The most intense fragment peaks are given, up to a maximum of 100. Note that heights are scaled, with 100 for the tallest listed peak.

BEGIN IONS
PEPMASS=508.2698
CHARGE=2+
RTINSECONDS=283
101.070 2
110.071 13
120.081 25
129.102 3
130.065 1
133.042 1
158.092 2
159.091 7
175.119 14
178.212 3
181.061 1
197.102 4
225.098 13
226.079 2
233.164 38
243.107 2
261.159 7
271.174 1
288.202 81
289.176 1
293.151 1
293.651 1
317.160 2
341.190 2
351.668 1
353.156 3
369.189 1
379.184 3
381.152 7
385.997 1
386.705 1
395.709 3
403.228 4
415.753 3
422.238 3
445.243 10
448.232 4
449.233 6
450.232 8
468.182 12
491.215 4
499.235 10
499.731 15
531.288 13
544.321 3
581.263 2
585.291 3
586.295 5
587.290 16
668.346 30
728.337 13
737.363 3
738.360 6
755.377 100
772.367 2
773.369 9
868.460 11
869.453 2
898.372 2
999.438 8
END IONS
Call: FISHQDIR (99%)
Mods: none | Theoretical neutral mass: 1014.5247 Da | Precursor mass error: +0.4 ppm
Annotation: 101.070: Imm-Q, 110.071: Imm-H, 120.081: Imm-F, 158.092: y1-NH3, 175.119: y1, 197.102: internal SH-CO, 225.098: internal SH, 233.164: a2, 261.159: b2, 271.174: y2-NH3, 288.202: y2, 353.156: internal SHQ, 369.189: y6-H2O^2+, 381.152: internal HQD, 403.228: y3, 468.182: internal SHQD, 531.288: y4, 668.346: y5, 728.337: b6, 737.363: y6-H2O, 755.377: y6, 868.460: y7

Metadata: Proteins were proteolysed with trypsin. The peptides were measured on Orbitrap Fusion Lumos.